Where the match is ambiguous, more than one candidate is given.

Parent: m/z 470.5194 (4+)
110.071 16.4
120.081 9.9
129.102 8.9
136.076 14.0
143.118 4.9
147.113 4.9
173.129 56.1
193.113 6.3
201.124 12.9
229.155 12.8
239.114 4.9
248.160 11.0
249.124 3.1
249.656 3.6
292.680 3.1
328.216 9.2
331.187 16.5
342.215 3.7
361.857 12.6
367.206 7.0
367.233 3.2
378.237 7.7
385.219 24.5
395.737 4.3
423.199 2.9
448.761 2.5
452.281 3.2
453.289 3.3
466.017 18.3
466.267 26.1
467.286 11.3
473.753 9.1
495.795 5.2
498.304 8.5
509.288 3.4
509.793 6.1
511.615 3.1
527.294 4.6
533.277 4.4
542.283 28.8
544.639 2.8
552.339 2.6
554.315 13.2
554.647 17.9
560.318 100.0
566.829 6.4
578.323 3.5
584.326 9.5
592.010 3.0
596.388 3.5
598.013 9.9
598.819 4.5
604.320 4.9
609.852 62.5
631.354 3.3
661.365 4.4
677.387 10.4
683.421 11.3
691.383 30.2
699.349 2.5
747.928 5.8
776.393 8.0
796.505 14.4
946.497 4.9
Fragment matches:
* 110.071 = imm H
* 129.102 = y1-H2O
* 136.076 = imm Y
* 147.113 = y1
* 173.129 = a2
* 193.113 = y3++
* 201.124 = b2
* 239.114 = int HT
* 248.160 = y2
* 249.656 = y4++
* 292.680 = b5++
* 331.187 = y5++
* 342.215 = b6++
* 361.857 = y9+++
* 367.206 = y3-H2O
* 385.219 = y3
* 423.199 = int HGLD
* 448.761 = y15++++
* 466.017 = prec-H2O++++
* 466.267 = prec-NH3++++
* 467.286 = b8++
* 473.753 = y8++
* 495.795 = b9++
* 498.304 = y4
* 527.294 = y13+++
* 533.277 = y9-H2O++
* 542.283 = y9++
* 544.639 = b14+++
* 552.339 = b10++
* 560.318 = y14+++
* 578.323 = b15+++
* 598.013 = y15+++
* 609.852 = b11++
* 661.365 = y5
* 683.421 = b6
* 691.383 = b12++
* 747.928 = b13++
* 776.393 = y6
* 796.505 = b7
* 946.497 = y8
Potential peptides:
1) SIVRQVLHGLDYLHTK (prob. 99%)
Formula: C85H139N25O23 | Calculated mass: 1878.0476 Da | Precursor error: +0.5 ppm | Share of listed intensity explained: 79% | Cleavages seen: 14 of 15 | Precursor neutral mass: 1878.048 Da

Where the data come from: Sample details: run type: standard. Frag. method: HCD. Material: synthetic peptides.